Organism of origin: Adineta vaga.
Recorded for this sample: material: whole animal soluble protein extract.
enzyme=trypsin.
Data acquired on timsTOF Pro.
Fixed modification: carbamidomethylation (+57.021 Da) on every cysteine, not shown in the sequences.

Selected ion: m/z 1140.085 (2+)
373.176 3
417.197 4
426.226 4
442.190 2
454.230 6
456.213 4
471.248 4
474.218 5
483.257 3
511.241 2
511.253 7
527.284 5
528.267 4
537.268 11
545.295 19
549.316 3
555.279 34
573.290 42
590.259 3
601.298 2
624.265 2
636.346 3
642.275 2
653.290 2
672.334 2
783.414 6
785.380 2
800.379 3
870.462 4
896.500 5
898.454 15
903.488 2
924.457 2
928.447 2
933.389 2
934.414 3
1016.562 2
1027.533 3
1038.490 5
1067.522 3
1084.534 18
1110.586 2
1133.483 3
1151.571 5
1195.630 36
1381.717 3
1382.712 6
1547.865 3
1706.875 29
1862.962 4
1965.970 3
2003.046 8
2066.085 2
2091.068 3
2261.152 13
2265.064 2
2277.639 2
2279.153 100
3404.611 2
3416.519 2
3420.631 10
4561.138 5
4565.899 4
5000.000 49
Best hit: TSLDGVPDLWPAMLFSNIFR [99%]
Mods: none
Chemical formula: C106H159N25O29S
Theoretical neutral mass: 2278.1456 Da
Measured neutral mass: 2278.155 Da
Fragment ions: 417.20 b4; 456.21 b5-H2O; 474.22 b5; 545.30 a6; 549.32 y4; 555.28 b6-H2O; 573.29 b6; 636.35 y5; 783.41 y6; 870.46 a9; 896.50 y7; 898.45 b9; 1027.53 y8; 1084.53 b10; 1195.63 y10; 1381.72 y11; 1706.88 y14; 1862.96 y16; 2091.07 y18; 2279.15 precursor